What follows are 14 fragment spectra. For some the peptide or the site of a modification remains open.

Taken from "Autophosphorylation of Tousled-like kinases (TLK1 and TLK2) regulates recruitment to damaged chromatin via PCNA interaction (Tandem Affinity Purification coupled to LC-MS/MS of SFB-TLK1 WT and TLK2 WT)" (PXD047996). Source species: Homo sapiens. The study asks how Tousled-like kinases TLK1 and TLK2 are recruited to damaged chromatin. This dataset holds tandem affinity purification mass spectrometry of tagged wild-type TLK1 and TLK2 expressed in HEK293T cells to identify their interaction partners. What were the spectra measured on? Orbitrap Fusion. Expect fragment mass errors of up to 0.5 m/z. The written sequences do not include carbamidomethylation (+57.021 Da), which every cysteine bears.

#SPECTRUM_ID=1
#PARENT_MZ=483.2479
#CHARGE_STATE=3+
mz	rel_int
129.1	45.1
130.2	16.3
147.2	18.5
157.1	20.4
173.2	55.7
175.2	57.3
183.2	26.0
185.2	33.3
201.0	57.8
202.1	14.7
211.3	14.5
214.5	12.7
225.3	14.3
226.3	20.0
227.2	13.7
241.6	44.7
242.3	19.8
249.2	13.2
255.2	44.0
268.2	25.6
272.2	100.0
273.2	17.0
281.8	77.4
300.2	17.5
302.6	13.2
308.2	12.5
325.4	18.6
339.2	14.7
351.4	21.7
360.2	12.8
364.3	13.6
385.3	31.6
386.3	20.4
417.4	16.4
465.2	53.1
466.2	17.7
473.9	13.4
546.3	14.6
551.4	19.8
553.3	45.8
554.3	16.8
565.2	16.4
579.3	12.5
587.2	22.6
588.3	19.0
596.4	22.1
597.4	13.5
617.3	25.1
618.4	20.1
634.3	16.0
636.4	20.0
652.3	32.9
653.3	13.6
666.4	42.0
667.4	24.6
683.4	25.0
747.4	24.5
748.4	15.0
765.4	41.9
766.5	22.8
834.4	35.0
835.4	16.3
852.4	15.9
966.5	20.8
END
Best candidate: not identified

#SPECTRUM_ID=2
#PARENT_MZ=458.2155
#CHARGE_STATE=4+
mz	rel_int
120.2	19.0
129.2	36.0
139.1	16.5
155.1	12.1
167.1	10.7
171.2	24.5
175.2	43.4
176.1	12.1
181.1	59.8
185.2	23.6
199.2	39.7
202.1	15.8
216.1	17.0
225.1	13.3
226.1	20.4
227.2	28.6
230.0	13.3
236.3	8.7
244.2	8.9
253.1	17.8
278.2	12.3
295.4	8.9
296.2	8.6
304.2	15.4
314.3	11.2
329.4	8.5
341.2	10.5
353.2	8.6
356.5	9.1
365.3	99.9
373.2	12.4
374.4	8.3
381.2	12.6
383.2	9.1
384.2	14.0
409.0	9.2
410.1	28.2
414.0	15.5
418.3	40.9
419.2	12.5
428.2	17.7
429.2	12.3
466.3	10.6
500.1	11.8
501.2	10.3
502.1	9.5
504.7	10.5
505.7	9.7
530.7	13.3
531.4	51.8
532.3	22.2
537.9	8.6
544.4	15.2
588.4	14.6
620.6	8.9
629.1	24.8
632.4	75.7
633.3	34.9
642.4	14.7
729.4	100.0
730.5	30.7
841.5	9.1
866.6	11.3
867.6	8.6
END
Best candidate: no reliable match

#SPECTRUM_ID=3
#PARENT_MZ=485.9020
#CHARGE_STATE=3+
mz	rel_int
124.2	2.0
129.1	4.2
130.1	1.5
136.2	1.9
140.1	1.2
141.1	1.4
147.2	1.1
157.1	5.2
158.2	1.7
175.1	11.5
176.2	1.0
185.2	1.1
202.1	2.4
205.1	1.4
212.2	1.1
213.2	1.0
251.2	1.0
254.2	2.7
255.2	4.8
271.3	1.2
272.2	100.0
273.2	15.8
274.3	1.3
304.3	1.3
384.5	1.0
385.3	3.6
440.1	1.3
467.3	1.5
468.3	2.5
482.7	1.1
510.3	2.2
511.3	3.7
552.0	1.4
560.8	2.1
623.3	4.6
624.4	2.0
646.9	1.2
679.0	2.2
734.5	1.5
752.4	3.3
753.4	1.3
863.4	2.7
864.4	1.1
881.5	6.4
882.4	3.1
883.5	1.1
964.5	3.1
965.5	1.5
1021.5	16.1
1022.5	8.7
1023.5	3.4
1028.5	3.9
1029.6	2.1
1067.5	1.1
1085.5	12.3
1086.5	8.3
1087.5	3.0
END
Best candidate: NLEAFLES[Phospho]SLPR - 60%; else NLEAFLESS[Phospho]LPR - 35%
Peak assignments (best match): y1 +R (175.1), y2 +P (272.2), y3 +L (385.3), y7 (881.5), y8 +F (1028.5), y1-H2O (157.1), y2-H2O (254.2), y2-NH3 (255.2), y7-H2O (863.4), y7-H2O 13C (864.4), y7 13C (882.4), y8 13C (1029.6)

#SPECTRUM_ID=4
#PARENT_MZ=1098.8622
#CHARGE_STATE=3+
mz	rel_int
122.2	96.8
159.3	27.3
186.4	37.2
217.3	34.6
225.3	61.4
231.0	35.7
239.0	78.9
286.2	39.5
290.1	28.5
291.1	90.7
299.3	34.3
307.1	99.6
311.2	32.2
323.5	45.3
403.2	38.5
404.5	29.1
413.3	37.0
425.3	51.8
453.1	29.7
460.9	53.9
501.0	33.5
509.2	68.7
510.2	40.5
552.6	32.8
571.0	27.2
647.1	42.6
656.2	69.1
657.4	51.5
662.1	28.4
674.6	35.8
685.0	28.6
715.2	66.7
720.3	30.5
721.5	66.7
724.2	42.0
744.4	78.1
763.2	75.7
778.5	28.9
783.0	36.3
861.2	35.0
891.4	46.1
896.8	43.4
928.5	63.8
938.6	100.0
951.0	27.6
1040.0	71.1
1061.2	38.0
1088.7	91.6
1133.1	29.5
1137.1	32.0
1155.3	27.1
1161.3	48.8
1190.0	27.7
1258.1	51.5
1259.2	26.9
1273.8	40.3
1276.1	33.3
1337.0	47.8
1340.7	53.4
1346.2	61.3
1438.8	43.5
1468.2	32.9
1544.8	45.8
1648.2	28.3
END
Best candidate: no peptide assigned

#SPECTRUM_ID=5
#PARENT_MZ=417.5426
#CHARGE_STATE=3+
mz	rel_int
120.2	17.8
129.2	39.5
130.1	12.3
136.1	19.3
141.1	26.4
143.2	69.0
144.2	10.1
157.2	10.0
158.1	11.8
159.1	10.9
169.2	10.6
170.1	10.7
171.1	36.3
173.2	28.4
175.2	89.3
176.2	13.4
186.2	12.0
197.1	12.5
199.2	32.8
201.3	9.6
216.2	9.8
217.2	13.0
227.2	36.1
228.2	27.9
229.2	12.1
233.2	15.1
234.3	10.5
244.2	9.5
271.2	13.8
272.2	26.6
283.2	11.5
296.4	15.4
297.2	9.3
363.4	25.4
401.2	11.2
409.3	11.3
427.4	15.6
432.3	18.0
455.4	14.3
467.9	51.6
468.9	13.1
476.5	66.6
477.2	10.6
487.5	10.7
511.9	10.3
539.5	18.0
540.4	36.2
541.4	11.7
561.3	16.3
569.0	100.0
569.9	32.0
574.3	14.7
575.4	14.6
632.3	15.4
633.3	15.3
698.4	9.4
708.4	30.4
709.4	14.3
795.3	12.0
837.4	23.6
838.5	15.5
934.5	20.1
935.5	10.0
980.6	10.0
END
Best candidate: TKKSYS[Phospho]STLR - 50%; else TKKS[Phospho]YSSTLR - 20%; else T[Phospho]KKSYSSTLR - 10%; else TKKSYSS[Phospho]TLR - 5%
Peak assignments (best match): y1 +R (175.2), y4 +STL (476.5), y1-H2O (157.2), y1-NH3 (158.1), y2-NH3 (271.2), Imm-Y (136.1)

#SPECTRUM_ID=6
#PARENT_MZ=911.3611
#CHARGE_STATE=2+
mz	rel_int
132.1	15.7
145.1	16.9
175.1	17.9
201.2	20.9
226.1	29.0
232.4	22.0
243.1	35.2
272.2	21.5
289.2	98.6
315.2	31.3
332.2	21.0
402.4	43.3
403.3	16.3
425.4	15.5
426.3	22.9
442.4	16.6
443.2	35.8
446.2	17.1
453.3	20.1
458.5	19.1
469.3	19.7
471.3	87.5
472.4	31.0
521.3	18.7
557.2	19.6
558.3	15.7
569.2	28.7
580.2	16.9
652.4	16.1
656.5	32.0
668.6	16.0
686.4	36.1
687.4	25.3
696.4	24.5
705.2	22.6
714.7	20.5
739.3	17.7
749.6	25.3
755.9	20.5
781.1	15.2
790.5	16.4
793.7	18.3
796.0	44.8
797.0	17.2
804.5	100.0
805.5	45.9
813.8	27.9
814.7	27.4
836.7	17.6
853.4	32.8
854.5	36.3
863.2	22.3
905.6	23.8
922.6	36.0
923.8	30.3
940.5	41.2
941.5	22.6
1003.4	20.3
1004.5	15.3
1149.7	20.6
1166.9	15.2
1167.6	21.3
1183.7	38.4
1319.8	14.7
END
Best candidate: AENQNESS[Phospho]QGKS[Phospho]IGGR - 55%; else AENQNES[Phospho]SQGKS[Phospho]IGGR - 40%
Peak assignments (best match): y1 +R (175.1), y2 +G (232.4), y3 +G (289.2), y4 +I (402.4), y5 +S[Phospho] (569.2), b2 +AE (201.2), b3 +N (315.2), b4 +Q (443.2), b5 +N (557.2), b6 +E (686.4), b8 +SS[Phospho] (940.5), b14^2+ (796.0), y3-NH3 (272.2), y5-H3PO4 (471.3), y7-H3PO4 (656.5), y11-H3PO4 (1167.6), b4-H2O (425.4), b4-NH3 (426.3), y4 13C (403.3), y5-H3PO4 13C (472.4), b8 13C (941.5)

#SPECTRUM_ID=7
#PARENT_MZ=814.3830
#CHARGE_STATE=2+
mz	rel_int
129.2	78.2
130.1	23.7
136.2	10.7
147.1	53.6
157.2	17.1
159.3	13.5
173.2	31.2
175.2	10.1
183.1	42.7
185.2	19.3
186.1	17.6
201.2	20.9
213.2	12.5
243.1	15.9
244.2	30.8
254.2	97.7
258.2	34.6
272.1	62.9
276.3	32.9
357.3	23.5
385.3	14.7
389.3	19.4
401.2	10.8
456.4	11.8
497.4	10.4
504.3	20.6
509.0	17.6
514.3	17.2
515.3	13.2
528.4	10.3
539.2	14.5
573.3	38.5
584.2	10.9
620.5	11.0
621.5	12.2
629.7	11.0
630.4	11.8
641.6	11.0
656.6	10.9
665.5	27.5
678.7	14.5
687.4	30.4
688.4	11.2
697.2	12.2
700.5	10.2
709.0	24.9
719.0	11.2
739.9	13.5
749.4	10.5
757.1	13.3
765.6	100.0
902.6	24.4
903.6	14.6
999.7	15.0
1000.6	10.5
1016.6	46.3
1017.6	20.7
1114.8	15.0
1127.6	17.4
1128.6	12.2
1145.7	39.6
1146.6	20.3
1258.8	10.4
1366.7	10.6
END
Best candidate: ISALENSKNS[Phospho]DLEK - 75%; else ISALENS[Phospho]KNSDLEK - 25%
Peak assignments (best match): y1 +K (147.1), y2 +E (276.3), y3 +L (389.3), y4 +D (504.3), b2 +IS (201.2), b3 +A (272.1), b4 +L (385.3), b5 +E (514.3), b11^2+ (620.5), y1-H2O (129.2), y2-H2O (258.2), y5-H3PO4 (573.3), y6-H3PO4 (687.4), y8-H3PO4 (902.6), y9-H3PO4 (1016.6), y9-H3PO4^2+ (509.0), y10-H3PO4 (1145.7), y11-H3PO4 (1258.8), y12-H3PO4^2+ (665.5), y13-H3PO4^2+ (709.0), b2-H2O (183.1), b3-H2O (254.2), a2 (173.2), a3 (244.2), a4 (357.3), precursor-H3PO4^2+ (765.6), y6-H3PO4 13C (688.4), y8-H3PO4 13C (903.6), y9-H3PO4 13C (1017.6), y10-H3PO4 13C (1146.6)

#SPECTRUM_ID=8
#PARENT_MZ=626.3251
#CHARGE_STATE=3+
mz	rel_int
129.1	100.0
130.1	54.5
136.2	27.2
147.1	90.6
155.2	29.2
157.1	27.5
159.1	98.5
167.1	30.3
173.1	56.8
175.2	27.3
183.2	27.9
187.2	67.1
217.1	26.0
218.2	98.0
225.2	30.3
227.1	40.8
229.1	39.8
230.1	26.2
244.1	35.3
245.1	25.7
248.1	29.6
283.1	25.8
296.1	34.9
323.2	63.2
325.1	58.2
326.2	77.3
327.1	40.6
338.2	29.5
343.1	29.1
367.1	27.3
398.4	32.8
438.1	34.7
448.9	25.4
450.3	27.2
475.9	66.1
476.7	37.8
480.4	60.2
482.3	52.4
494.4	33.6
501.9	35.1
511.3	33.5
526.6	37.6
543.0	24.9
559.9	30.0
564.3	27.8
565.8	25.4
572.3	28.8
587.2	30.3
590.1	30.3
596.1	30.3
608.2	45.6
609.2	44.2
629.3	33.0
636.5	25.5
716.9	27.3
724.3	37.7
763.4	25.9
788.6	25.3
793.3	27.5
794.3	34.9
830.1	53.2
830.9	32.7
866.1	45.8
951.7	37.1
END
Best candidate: no reliable match

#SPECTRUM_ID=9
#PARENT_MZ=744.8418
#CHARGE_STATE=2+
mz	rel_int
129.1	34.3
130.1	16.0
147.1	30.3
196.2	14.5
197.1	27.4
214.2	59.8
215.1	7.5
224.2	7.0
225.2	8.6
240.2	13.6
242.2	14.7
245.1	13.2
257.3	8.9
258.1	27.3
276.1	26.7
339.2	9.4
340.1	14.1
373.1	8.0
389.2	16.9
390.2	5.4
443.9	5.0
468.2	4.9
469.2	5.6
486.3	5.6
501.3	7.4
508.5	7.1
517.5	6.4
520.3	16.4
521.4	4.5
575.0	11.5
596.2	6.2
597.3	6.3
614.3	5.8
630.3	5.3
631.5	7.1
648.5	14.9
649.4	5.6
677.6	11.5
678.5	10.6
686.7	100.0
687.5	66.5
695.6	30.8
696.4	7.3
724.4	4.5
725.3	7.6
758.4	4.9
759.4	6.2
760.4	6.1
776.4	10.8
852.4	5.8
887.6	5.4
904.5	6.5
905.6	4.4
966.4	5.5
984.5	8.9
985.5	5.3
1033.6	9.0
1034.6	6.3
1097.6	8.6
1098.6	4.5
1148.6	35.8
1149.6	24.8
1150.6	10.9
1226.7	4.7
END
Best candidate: unassigned

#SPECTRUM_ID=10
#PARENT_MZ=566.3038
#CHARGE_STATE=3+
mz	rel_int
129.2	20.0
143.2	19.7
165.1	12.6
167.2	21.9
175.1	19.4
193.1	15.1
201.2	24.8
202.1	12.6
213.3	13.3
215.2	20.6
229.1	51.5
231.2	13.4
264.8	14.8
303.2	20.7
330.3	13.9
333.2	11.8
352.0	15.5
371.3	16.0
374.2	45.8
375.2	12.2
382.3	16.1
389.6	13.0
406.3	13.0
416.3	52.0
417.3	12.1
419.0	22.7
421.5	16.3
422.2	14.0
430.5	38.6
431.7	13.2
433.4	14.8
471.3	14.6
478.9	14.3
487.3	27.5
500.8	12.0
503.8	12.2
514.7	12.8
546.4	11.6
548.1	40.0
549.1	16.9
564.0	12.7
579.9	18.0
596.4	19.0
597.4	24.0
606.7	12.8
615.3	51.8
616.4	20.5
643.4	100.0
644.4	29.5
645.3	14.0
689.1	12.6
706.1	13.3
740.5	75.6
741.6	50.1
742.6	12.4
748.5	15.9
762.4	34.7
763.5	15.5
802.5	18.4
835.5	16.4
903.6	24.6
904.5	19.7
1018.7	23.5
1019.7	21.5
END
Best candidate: TIS[Phospho]VSSSKSGPVIAKR - 25%; else TISVS[Phospho]SSKSGPVIAKR - 20%; else TISVSS[Phospho]SKSGPVIAKR - 20%; else TISVSSSKS[Phospho]GPVIAKR - 15%
Peak assignments (best match): y1 +R (175.1), y2 +K (303.2), y3 +A (374.2), y4 +I (487.3), y7 +GPV (740.5), b2 +TI (215.2), b3 +S[Phospho] (382.3), b15^2+ (762.4), b9-H3PO4^2+ (430.5), y3 13C (375.2)

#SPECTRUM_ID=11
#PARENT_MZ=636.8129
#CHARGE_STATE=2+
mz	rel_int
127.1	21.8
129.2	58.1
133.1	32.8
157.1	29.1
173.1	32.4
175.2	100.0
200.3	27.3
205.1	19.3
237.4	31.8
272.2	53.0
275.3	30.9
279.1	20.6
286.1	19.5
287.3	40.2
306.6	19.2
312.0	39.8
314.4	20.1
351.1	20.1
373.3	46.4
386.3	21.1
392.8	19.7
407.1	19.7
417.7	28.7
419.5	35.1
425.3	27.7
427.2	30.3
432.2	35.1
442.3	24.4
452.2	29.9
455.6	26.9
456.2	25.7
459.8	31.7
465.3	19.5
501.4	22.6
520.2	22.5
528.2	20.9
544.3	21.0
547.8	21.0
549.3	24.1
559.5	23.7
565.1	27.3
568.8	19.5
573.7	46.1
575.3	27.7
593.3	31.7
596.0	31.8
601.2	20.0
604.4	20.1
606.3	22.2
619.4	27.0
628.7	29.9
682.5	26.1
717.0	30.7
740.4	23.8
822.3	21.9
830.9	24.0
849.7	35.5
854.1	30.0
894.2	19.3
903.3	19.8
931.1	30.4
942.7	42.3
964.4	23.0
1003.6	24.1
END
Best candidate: KIMSIS[Phospho]PNFR - 70%; else KIMS[Phospho]ISPNFR - 25%
Peak assignments (best match): y1 +R (175.2), b3 +KIM (373.3), b5^2+ +SI (287.3), b6 +S[Phospho] (740.4), b7^2+ +P (419.5), y1-H2O (157.1), b4-H2O (442.3), b8-H3PO4^2+ (427.2)

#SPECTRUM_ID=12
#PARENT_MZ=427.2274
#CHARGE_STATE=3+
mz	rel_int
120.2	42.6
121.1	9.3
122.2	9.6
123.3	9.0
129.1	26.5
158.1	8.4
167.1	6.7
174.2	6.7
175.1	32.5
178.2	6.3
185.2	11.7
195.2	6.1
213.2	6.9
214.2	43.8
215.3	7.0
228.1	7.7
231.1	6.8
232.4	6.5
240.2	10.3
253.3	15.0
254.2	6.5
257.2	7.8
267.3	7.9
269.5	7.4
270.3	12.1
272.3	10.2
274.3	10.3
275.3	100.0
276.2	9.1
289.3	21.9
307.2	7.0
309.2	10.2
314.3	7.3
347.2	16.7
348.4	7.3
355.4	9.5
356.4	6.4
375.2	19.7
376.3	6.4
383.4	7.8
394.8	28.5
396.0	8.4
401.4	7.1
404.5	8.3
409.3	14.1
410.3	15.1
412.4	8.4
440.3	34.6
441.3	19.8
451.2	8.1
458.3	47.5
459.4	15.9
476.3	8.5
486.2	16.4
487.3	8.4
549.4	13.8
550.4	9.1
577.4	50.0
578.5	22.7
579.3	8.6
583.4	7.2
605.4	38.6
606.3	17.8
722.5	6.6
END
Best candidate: LRLGHFT[Phospho]TVR - 95%; else LRLGHFTT[Phospho]VR - 5%
Bond coverage: 7 of 9
Peak assignments (best match): y1 +R (175.1), y2 +V (274.3), y3 +T (375.2), b2 +LR (270.3), b3 +L (383.4), b4 +G (440.3), b5 +H (577.4), b5^2+ (289.3), y1-NH3 (158.1), y2-NH3 (257.2), y4-H3PO4 (458.3), y5-H3PO4 (605.4), b7-H3PO4^2+ (404.5), a3 (355.4), precursor-H3PO4^3+ (394.8), Imm-F (120.2), y3 13C (376.3), y4-H3PO4 13C (459.4), b5 13C (578.5), y5-H3PO4 13C (606.3)

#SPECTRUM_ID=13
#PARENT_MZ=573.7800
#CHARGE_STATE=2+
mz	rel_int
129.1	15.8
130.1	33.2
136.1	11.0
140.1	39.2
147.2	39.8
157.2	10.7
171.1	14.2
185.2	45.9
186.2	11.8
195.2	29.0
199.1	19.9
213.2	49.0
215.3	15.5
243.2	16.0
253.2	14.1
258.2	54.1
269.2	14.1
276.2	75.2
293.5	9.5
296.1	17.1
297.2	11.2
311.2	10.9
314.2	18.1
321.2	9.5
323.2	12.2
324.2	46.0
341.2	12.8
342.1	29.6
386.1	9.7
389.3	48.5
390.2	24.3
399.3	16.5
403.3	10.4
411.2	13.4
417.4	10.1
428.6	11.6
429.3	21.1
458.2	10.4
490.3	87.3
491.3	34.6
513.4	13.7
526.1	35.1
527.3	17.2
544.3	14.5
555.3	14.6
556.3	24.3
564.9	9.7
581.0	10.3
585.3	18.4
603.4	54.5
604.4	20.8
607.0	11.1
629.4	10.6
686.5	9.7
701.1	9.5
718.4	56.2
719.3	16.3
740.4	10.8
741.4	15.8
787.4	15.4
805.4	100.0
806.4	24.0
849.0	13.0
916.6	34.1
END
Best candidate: NVTLYKNS[Phospho]K - 98%
Bond coverage: 3 of 8
Peak assignments: y1 +K (147.2), y2 +S[Phospho] (314.2), y4 +KN (556.3), y1-H2O (129.1), y2-H2O (296.1), y4-H3PO4 (458.2), b4-NH3 or y3-NH3 (411.2), precursor-H2O^2+ (564.9), Imm-Y (136.1)

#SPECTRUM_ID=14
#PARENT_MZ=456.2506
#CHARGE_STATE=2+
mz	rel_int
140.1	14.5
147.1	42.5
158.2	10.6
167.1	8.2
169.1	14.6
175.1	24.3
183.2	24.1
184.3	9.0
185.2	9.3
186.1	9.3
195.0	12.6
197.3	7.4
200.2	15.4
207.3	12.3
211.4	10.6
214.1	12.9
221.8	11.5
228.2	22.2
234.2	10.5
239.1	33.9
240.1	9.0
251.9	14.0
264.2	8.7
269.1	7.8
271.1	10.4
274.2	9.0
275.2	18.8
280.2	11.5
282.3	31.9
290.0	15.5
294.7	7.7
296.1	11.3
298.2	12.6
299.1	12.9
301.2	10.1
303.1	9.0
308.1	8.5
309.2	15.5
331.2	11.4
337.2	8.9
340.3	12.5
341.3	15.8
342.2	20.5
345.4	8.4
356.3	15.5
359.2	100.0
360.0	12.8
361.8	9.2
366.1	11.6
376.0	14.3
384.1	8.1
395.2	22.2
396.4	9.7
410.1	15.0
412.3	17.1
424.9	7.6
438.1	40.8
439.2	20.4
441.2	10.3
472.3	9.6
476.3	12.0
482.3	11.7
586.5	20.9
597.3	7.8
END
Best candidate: S[Phospho]TGKVVLK - 55%; else ST[Phospho]GKVVLK - 40%
Peak assignments (best match): y1 +K (147.1), y3 +VL (359.2), y5 +KV (586.5), b2 +S[Phospho]T (269.1), b4-H3PO4 (356.3), a1 (140.1), y3 13C (360.0)